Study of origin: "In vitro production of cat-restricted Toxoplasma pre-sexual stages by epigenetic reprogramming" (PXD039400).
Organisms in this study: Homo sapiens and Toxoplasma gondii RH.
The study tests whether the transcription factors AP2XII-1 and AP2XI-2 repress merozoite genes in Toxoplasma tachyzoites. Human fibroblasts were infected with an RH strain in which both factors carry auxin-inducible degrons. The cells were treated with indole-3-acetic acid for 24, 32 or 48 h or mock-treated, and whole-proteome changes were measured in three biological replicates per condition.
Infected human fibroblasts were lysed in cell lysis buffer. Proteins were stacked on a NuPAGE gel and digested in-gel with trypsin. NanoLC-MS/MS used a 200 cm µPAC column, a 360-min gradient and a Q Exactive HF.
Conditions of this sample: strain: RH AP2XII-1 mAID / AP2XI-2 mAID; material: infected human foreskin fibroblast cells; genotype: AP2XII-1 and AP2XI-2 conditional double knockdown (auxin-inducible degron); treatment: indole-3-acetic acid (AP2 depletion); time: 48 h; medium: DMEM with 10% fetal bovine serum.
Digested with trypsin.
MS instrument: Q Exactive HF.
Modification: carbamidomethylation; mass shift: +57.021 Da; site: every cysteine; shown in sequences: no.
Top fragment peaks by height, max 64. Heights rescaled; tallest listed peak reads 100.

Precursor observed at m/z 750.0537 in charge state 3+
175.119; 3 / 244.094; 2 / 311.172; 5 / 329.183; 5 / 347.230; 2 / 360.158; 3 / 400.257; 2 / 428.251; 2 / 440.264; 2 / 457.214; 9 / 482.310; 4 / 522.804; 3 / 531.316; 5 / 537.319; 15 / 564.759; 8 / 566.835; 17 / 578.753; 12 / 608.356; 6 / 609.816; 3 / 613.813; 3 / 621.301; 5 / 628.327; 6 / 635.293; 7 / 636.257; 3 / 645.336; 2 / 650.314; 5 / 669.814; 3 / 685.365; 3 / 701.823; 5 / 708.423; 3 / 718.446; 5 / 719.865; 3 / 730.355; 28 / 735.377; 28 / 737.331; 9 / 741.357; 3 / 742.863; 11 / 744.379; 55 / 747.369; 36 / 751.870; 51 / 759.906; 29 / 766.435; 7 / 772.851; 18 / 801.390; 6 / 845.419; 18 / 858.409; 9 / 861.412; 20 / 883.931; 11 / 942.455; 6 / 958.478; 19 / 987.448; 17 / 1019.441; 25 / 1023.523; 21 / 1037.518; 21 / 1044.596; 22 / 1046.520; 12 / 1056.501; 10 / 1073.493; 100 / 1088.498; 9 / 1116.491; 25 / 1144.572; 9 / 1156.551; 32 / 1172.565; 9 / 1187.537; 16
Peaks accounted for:
| m/z | ion |
|---|---|
| 175.119 | y1 +R |
| 482.310 | y4 +PPL |
| 531.316 | y9++ |
| 566.835 | y10++ +A |
| 759.906 | y14++ |
| 1046.520 | y21++ |
| 730.355 | b8 |
| 801.390 | b9 +A |
| 858.409 | b10 +G |
| 987.448 | b11 +E |
| 1116.491 | b12 +E |
| 1187.537 | b13 +A |
| 883.931 | b18++ |
| 1037.518 | b21++ +PPL |
| 718.446 | y6-NH3 |
| 1044.596 | y9-NH3 |
| 522.804 | y9-NH3++ |
| 1088.498 | a12 |
| 744.379 | prec-NH3+++ |
| 244.094 | internal DAG |
Candidates, best first:
#1 RGVTGGSDAGEEAPQTPRPPLR (good)
Mass error: +1.6 ppm
Cleavages seen: 9 of 21
Protein match: Rhoptry protein ROP2A (BN1205_030050, B9QMZ2)
Species: Toxoplasma gondii
Order taken from the database: G2-D8, P14-R18, P19-L21